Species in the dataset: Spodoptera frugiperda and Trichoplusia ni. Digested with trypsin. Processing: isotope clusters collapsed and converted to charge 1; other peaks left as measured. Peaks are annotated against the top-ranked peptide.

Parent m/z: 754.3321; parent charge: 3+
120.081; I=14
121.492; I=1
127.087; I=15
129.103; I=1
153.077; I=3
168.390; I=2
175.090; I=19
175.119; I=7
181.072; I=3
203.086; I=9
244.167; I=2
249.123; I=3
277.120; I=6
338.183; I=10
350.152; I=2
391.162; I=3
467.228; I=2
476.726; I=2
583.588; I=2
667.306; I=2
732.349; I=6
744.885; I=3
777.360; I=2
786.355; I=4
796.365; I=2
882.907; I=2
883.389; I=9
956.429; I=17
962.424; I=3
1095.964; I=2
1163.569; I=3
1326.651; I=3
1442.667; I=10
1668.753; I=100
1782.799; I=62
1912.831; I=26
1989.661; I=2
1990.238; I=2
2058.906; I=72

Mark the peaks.
| m/z | ion |
|---|---|
| 1668.753 | y13+ |
| 2058.906 | y16+ |
| 1782.799 | y14+ |
| 175.090 | a2+ |
| 956.429 | y15++ |
| 120.081 | Imm-F |
| 1442.667 | y11+ |
| 338.183 | y2+ |
| 203.086 | b2+ |
| 883.389 | y14-NH3++ |
| 175.119 | y1+ |
| 277.120 | int(FE) |
| 786.355 | y12++ |
| 249.123 | int(FE-CO) |
| 391.162 | int(FEN) |
| 467.228 | y3+ |
| 476.726 | y7++ |
| 667.306 | y5+ |
| 350.152 | b3+ |
| 882.907 | y14-H2O++ |

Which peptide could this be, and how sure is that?
AMFENPEFEVDREAEEYR (prob. 99%)

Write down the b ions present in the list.
b2 and b3.

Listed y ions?
y1, y2, y3, y5, y7, y11, y12, y13, y14, y15 and y16.